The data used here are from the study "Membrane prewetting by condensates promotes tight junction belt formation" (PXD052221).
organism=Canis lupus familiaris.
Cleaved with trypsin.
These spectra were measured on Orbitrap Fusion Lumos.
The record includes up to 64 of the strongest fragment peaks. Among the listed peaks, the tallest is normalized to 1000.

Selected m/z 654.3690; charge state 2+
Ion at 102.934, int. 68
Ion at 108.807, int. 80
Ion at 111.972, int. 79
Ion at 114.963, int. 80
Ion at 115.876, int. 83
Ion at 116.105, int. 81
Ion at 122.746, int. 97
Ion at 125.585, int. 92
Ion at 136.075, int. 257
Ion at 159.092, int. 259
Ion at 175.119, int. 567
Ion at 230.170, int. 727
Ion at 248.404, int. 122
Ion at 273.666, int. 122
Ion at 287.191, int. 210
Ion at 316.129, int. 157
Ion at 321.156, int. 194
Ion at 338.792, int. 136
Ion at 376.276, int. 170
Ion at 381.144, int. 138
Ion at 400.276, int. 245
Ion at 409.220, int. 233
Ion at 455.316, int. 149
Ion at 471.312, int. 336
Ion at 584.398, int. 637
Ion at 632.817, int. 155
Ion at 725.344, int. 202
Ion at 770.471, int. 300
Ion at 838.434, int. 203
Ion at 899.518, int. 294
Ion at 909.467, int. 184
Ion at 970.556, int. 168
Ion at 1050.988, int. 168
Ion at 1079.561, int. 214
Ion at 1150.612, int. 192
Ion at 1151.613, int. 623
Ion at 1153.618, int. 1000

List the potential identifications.
(tmt)-GLAIWEAYR, 0.99

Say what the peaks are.
136.075  Y immonium
159.092  W immonium
175.119  y1
230.170  cleaved tag
287.191  b1
316.129  internal WE
321.156  y2-NH3
400.276  b2
409.220  y3
471.312  b3
584.398  b4
770.471  b5
899.518  b6
970.556  b7

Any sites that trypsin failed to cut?
None were missed.